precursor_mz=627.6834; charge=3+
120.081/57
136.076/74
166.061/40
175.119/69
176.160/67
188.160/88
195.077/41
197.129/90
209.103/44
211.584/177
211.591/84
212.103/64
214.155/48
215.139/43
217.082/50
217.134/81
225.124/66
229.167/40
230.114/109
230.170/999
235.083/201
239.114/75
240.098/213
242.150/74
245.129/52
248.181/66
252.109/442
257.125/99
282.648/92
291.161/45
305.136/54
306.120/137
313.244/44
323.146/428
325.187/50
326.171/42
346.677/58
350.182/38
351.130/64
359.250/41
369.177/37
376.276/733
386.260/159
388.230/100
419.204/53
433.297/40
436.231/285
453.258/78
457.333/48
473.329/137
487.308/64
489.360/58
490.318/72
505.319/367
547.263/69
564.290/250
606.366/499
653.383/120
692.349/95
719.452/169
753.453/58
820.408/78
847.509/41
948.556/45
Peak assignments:
| m/z | ion |
|---|---|
| 197.129 | LT-H2O internal |
| 209.103 | HA internal |
| 212.103 | TQ-H2O internal |
| 214.155 | LQ-CO internal |
| 215.139 | LT internal |
| 230.114 | TQ internal |
| 230.170 | whole tag |
| 235.083 | b2-NH3 |
| 242.150 | LQ internal |
| 252.109 | b2 |
| 257.125 | QQ internal |
| 282.648 | b5^2 |
| 305.136 | b3-H2O |
| 306.120 | b3-NH3 |
| 323.146 | b3 |
| 346.677 | b6^2 |
| 359.250 | y1-NH3 |
| 376.276 | y1 |
| 419.204 | b4-NH3 |
| 436.231 | b4 |
| 487.308 | y2-H2O |
| 505.319 | y2 |
| 547.263 | b5-NH3 |
| 564.290 | b5 |
| 606.366 | y3 |
| 692.349 | b6 |
| 719.452 | y4 |
| 820.408 | b7 |
| 847.509 | y5 |
| 948.556 | y6 |
Shortlist:
#1 NHALQQQLTQLTEK(+229.16), 99%
PTMs: a TMT 6/10/11-plex tag on K14; Calculated mass: 1880.0319 Da; Explained intensity: 70%; Bond coverage: 12 of 13; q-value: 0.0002; Protein's organism: Mus musculus

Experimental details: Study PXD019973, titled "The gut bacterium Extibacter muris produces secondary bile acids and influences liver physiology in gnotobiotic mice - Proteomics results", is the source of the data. The sample was sourced from Mus musculus. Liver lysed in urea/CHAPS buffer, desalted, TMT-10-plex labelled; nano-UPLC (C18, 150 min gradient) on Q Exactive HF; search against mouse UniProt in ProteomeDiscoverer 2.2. Conditions of this sample: material: liver. The protease used was trypsin. MS instrument: Q Exactive HF.